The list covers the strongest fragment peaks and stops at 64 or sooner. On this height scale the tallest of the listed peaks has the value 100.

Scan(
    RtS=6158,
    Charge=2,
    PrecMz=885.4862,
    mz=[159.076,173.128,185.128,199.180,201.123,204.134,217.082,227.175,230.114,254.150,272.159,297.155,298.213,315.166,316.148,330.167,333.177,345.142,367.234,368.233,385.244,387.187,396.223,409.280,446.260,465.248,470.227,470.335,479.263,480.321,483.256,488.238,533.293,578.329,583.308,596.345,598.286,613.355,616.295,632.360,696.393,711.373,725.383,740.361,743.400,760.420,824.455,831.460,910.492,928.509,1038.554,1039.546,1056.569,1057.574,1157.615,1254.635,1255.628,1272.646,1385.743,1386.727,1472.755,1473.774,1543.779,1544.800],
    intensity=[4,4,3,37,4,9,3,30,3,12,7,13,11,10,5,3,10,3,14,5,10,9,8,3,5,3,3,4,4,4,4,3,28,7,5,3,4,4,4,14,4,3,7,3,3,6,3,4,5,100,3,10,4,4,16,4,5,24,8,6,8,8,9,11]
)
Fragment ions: 204.134 y2, 333.177 y3, 446.260 y4, 533.293 y5, 632.360 y6, 760.420 y7, 831.460 y8, 928.509 y9, 1056.569 y10, 1157.615 y11, 1272.646 y12, 1472.755 y14, 227.175 b2, 298.213 b3, 385.244 b4, 613.355 b6, 315.166 y3-H2O, 316.148 y3-NH3, 743.400 y7-NH3, 910.492 y9-H2O, 1038.554 y10-H2O, 1039.546 y10-NH3, 1254.635 y12-H2O, 367.234 b4-H2O, 480.321 b5-H2O, 696.393 b7-H2O, 824.455 b8-H2O, 199.180 a2, 159.076 int. AS, 173.128 int. SL-CO, 185.128 int. IA, 201.123 int. SL, 217.082 int. DT, 230.114 int. TQ, 254.150 int. IAS-H2O, 272.159 int. IAS, 297.155 int. QPA, 330.167 int. LDT, 345.142 int. DTQ, 387.187 int. ASLD, 396.223 int. PAQV, 483.256 int. PAQVS, 1057.574 y10 isotope, 1255.628 y12-H2O isotope
What it could be: {"LIASLDTQPAQVSIEGK": 0.99}
Mods: none | Molecular formula: C77H132N20O27 | Precursor error: +0.4 ppm | Intensity explained: 82% | Taxon: Bdellovibrio bacteriovorus | Residues whose order the peaks leave open: G16-K17

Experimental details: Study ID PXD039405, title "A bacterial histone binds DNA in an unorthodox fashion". Conditions of this sample: organism: Bdellovibrio bacteriovorus; material: cells; extract: whole cell extract; method: Q Exactive, HCD, 120 min gradient. Enzymatic digestion was performed using trypsin. Fragmentation: HCD.